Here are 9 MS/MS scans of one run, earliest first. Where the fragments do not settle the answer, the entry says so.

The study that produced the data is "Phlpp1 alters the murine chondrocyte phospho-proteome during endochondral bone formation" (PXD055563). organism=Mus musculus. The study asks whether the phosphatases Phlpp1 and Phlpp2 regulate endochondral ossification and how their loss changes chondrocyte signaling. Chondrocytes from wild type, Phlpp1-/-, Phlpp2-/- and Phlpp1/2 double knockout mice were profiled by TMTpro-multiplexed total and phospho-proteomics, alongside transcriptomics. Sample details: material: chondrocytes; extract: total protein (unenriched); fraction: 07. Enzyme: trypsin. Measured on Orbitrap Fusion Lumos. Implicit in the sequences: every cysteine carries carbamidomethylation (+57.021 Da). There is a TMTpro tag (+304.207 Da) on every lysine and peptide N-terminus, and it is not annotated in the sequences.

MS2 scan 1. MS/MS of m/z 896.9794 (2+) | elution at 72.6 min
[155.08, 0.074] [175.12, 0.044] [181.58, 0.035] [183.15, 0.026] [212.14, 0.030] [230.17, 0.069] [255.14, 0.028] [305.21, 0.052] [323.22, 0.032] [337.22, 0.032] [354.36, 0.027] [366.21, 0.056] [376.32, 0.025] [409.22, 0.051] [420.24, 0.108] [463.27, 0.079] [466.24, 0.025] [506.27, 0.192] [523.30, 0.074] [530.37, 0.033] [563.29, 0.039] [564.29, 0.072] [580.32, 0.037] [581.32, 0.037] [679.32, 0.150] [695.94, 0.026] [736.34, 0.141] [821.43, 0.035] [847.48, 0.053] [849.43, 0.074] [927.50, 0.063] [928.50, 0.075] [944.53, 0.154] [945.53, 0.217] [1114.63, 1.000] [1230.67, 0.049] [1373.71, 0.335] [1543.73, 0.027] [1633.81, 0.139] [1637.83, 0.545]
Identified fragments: 175.12: y1; 523.30: y5; 580.32: y6; 847.48: y9; 944.53: y10; 1114.63: y12; 1373.71: y15; 420.24: b1; 564.29: b3; 679.32: b4; 736.34: b5; 849.43: b6; 255.14: y2-NH3; 409.22: y4-NH3; 506.27: y5-NH3; 563.29: y6-NH3; 927.50: y10-NH3; 821.43: a6; 155.08: internal PG; 305.21: intact tag
Assignment: DGSN[+0.9840]GIPGPIGPPGPR
Conf.: 99%
Backbone bonds with an ion: 9 of 15 | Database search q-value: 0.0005 | Measured neutral mass: 1791.944 Da

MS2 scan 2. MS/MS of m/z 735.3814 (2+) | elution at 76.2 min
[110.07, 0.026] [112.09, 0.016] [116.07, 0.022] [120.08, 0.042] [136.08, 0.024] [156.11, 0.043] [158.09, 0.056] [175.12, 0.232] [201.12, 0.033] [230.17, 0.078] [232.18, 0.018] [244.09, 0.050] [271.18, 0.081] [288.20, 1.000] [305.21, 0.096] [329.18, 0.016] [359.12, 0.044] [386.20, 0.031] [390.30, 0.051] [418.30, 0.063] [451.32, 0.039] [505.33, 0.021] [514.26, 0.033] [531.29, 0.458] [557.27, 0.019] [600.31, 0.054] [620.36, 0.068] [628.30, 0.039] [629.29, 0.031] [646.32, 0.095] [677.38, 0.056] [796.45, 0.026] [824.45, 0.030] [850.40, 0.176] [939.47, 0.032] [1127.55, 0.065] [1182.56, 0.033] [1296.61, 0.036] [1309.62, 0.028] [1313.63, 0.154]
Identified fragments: 175.12: y1; 288.20: y2; 531.29: y5; 646.32: y6; 850.40: y8; 418.30: b1; 505.33: b2; 620.36: b3; 677.38: b4; 824.45: b5; 939.47: b6; 1182.56: b9; 158.09: y1-NH3; 271.18: y2-NH3; 386.20: y3-NH3; 514.26: y5-NH3; 628.30: y6-H2O; 629.29: y6-NH3; 390.30: a1; 796.45: a5; 244.09: internal N[+0.9840]GA; 359.12: internal N[+0.9840]GAD; 112.09: imm(R-NH3); 120.08: imm(F); 305.21: intact tag
Assignment: LSDGFN[+0.9840]GADLR
Conf.: 99%
Backbone bonds with an ion: 8 of 10 | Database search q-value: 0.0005 | Measured neutral mass: 1468.748 Da

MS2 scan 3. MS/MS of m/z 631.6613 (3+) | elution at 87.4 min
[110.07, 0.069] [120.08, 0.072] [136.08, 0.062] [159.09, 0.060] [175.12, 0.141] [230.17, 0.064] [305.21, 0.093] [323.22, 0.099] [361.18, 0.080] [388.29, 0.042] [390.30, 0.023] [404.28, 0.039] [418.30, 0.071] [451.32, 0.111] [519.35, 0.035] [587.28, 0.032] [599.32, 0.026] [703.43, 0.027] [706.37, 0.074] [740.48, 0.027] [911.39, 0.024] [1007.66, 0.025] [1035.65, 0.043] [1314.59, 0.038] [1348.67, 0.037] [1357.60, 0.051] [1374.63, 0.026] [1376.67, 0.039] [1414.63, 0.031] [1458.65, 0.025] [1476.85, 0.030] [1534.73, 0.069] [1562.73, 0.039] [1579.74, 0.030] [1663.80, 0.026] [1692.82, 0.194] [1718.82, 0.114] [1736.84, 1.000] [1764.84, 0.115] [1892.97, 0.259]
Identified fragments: 175.12: y1; 361.18: y3; 1374.63: y12; 418.30: b1; 519.35: b2; 703.43: b4; 911.39: y8-NH3; 1357.60: y12-NH3; 1458.65: y13-NH3; 390.30: a1; 1892.97: prec; 120.08: imm(F); 136.08: imm(Y); 305.21: intact tag
Assignment: ITPSYVAFTPEGER plus a sodium ion in place of a proton (+21.982 Da), site not determined
Conf.: 40%
Measured neutral mass: 1891.962 Da

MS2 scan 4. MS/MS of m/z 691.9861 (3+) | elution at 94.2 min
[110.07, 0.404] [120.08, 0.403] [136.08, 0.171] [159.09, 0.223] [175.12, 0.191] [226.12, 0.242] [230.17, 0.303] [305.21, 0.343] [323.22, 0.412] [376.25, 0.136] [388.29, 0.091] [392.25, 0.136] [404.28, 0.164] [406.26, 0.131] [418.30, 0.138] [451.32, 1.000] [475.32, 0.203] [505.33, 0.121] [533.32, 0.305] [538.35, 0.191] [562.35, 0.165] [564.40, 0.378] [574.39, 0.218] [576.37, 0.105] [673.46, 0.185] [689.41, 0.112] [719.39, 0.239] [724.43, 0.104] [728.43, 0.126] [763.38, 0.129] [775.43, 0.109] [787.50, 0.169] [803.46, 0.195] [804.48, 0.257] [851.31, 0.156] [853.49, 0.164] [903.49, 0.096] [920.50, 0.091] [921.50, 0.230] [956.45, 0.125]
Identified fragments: 175.12: y1; 851.31: y7; 418.30: b1; 533.32: b2; 689.41: b4; 803.46: b5; 505.33: a2; 120.08: imm(F); 159.09: imm(W); 305.21: intact tag
Assignment: LDVGNFSWGSECCT[-18.0106]R
Conf.: 20%
Next best: LDVGNFSWGS[-18.0106]ECCTR (10%); LDVGNFSWGSE[-18.0106]CCTR (5%)
Positional isomers that this scan does not fully resolve.
Measured neutral mass: 2072.936 Da

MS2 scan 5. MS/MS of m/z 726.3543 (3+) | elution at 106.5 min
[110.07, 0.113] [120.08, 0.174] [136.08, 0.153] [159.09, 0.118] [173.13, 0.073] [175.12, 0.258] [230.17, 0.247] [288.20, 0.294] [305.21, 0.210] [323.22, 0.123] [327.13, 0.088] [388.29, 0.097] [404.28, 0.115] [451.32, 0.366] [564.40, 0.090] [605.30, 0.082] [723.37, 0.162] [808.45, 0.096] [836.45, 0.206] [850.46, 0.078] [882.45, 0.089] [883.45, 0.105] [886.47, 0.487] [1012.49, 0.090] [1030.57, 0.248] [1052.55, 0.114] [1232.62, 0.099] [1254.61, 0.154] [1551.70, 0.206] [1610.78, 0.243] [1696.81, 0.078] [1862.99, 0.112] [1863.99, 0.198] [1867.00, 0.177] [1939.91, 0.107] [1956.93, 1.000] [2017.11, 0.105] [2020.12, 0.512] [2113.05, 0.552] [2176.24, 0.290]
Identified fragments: 175.12: y1; 288.20: y2; 1030.57: y9; 1254.61: y11; 1610.78: y15; 1696.81: b14-CH4SO; 159.09: imm(W); 305.21: intact tag
Assignment: M[+15.9949]DLAGDSDGWVSLAELR with a sodium ion in place of a proton (+21.982 Da) (unlocalised)
Conf.: 40%
Measured neutral mass: 2176.041 Da

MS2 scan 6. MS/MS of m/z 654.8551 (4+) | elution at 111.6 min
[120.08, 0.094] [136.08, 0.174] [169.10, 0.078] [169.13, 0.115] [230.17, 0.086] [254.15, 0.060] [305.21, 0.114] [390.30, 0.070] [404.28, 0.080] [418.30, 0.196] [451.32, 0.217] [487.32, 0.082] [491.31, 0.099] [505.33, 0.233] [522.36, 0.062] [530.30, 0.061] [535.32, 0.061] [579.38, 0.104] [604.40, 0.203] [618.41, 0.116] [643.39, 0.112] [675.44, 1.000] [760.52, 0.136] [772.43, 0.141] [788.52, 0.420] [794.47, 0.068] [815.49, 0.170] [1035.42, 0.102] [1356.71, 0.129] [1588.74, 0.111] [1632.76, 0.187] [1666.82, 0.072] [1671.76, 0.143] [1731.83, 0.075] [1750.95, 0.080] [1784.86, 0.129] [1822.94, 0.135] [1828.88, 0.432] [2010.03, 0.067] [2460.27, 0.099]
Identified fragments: 451.32: y1; 522.36: y2; 579.38: y3; 794.47: y5; 1632.76: y13; 1731.83: y14; 1828.88: y15; 418.30: b1; 505.33: b2; 618.41: b3; 675.44: b4; 788.52: b5; 1822.94: b15; 487.32: b2-H2O; 390.30: a1; 760.52: a5; 254.15: internal PVG; 305.21: intact tag
Assignment: ISLGLPVGAVINCADNTGAK with a calcium ion in place of two protons (+37.947 Da); the site is not settled
Conf.: 90%
Measured neutral mass: 2615.391 Da

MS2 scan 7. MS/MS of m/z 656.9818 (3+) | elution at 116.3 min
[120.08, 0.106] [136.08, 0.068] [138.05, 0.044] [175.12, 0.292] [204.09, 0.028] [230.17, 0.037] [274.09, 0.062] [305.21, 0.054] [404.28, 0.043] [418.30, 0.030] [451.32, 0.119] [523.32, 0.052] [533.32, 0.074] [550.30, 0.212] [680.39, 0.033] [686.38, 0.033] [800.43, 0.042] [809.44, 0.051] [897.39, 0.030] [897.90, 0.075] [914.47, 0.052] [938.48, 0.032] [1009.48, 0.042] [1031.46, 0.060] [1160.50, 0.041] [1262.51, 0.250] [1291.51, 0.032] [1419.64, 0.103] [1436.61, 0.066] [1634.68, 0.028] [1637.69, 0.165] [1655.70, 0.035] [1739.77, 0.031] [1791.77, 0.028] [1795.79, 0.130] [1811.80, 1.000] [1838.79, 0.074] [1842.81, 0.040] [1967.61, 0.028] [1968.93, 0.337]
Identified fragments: 175.12: y1; 550.30: y4; 1009.48: y8; 1160.50: y9; 1436.61: y11; 404.28: b1; 533.32: b2; 680.39: b3; 809.44: b4; 1419.64: b9; 1968.93: prec; 120.08: imm(F); 305.21: intact tag
Assignment: VEFEELCADLFDR, carrying a sodium ion in place of a proton (+21.982 Da) at an undetermined site
Conf.: 90%
Measured neutral mass: 1967.924 Da

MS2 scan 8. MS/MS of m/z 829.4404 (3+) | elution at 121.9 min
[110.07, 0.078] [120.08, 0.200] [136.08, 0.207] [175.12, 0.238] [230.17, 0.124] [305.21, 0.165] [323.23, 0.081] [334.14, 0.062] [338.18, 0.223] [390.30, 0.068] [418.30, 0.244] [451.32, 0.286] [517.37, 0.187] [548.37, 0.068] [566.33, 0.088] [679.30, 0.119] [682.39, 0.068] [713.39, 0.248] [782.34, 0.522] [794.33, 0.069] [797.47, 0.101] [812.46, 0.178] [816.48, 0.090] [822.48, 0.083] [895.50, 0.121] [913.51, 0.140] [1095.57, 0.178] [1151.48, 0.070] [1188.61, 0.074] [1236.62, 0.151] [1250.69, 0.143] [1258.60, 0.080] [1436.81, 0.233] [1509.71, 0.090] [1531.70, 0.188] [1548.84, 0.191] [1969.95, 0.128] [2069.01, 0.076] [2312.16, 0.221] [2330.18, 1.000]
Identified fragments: 175.12: y1; 338.18: y2; 782.34: y7; 1236.62: y11; 1531.70: y14; 1969.95: y18; 2069.01: y19; 418.30: b1; 517.37: b2; 1250.69: b9; 390.30: a1; 136.08: imm(Y); 305.21: intact tag
Assignment: LVPLLDTGDIIIDGGNSEYR, carrying a sodium ion in place of a proton (+21.982 Da) at an undetermined site
Conf.: 40%
Measured neutral mass: 2485.299 Da

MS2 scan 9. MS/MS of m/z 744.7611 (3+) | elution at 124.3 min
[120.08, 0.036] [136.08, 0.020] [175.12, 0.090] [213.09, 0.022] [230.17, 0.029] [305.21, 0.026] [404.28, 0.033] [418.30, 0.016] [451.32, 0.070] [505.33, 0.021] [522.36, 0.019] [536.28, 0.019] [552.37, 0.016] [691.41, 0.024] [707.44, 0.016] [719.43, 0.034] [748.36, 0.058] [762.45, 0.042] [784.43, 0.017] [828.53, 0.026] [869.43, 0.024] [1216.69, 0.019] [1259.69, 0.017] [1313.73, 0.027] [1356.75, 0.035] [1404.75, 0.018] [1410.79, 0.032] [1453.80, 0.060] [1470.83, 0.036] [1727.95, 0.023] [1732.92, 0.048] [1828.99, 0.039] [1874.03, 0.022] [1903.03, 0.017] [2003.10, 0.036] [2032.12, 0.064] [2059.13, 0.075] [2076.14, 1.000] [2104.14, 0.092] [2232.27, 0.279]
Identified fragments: 175.12: y1; 828.53: y7; 1470.83: y13; 1727.95: y15; 1828.99: y16; 404.28: b1; 505.33: b2; 691.41: b3; 762.45: b4; 1404.75: b10; 1732.92: b13; 1259.69: y11-NH3; 1356.75: y12-NH3; 1453.80: y13-NH3; 2232.27: prec; 305.21: intact tag
Assignment: VTWAPPPSIELTNLLVR + a sodium ion in place of a proton (+21.982 Da) (site open)
Conf.: 40%
Measured neutral mass: 2231.261 Da